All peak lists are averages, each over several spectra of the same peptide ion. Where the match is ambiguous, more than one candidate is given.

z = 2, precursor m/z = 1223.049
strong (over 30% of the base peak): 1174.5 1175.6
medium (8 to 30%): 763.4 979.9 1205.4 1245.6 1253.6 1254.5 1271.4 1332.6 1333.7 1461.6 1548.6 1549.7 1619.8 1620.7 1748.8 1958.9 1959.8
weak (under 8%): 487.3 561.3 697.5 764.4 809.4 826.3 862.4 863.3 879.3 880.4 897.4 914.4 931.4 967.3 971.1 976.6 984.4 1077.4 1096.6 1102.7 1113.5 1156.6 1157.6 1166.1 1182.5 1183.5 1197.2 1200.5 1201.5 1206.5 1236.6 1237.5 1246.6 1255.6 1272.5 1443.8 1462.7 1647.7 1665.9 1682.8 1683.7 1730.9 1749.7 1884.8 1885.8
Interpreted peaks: 561.3 is y5 | 763.4 is y7 +SD | 862.4 is y8 +V | 1077.4 is y10 +TN | 1174.5 is y11 +P | 1245.6 is y12 +A | 1332.6 is y13 +S | 1461.6 is y14 +E | 1548.6 is y15 +S | 1619.8 is y16 +A | 1748.8 is y17 +E | 931.4 is y18++ +I | 1958.9 is y19 +P | 979.9 is y19++ | 1166.1 is y22++ +ENE | 487.3 is b4 | 826.3 is b7 +PIE | 897.4 is b8 +A | 984.4 is b9 +S | 1113.5 is b10 +E | 1200.5 is b11 +S | 1271.4 is b12 +A | 1682.8 is b16 | 1884.8 is b18 +SD | 1156.6 is y11-H2O | 1443.8 is y14-H2O | 1730.9 is y17-H2O | 809.4 is b7-NH3 | 879.3 is b8-H2O | 880.4 is b8-NH3 | 967.3 is b9-NH3 | 1182.5 is b11-H2O | 1183.5 is b11-NH3 | 1253.6 is b12-H2O | 764.4 is y7 isotope | 863.3 is y8 isotope | 1175.6 is y11 isotope | 1201.5 is b11 isotope | 1246.6 is y12 isotope | 1272.5 is b12 isotope | 1333.7 is y13 isotope | 1462.7 is y14 isotope | 1549.7 is y15 isotope | 1620.7 is y16 isotope | 1683.7 is b16 isotope | 1749.7 is y17 isotope | 1885.8 is b18 isotope | 1959.8 is y19 isotope
Potential peptides:
  NENEPIEASESAPTNVSDSTEPK: 0.99
Elemental formula: C99H157N27O45 | Monoisotopic mass: 2444.0827 Da | Share of listed intensity explained: 86% | Cleavages seen: 14 of 22 | From protein: Single-stranded TG1-3 DNA-binding protein (tcg1, Q9HEQ9) | Position in protein: 308-330 | Protein's organism: Schizosaccharomyces pombe | Stretches of unproven order: E2-E4, T14-N15, S17-D18, S19-K23

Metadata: The sample analysed here came from Schizosaccharomyces pombe. MS2 fragmentation method: CID. The fragment scans are low resolution (about ±0.5 m/z).